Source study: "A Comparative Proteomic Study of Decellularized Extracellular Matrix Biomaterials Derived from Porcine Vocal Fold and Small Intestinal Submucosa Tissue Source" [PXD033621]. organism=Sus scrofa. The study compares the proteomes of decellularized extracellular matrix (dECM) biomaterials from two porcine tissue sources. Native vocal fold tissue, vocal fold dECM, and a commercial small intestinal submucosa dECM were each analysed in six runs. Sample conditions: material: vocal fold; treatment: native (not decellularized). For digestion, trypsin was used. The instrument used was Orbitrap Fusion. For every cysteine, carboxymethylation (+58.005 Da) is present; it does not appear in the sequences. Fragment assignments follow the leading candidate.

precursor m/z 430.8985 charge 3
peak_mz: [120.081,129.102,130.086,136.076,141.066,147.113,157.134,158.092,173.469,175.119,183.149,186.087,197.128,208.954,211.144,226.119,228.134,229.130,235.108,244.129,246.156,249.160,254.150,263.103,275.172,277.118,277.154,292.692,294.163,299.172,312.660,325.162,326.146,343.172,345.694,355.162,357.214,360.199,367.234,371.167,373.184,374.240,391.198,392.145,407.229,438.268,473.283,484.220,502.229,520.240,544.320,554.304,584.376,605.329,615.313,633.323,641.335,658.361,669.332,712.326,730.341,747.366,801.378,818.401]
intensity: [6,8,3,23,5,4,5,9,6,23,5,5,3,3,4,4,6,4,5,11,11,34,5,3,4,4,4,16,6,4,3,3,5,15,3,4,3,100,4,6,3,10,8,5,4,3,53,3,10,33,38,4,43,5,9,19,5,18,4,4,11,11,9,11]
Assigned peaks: 175.12: y1; 246.16: y2; 360.20: y3; 473.28: y4; 544.32: y5; 658.36: y6; 244.13: b2; 391.20: b3; 520.24: b4; 633.32: b5; 747.37: b6; 818.40: b7; 158.09: y1-NH3; 229.13: y2-NH3; 343.17: y3-NH3; 641.34: y6-NH3; 226.12: b2-H2O; 373.18: b3-H2O; 502.23: b4-H2O; 615.31: b5-H2O; 730.34: b6-NH3; 801.38: b7-NH3; 605.33: a5; 186.09: internal-NA; 228.13: internal-LN; 235.11: internal-DF-CO; 263.10: internal-DF; 277.12: internal-FE; 299.17: internal-LNA; 392.15: internal-DFE; 120.08: F immonium
Leading candidate: KDFELNALNAR
Match probability: 99%
Alternative assignments: none found
Precursor mass error: +0.7 ppm
Intensity explained: 65%
Cleavages seen: 9 of 10
Observed mass: 1289.674 Da
Order taken from the database: K1-D2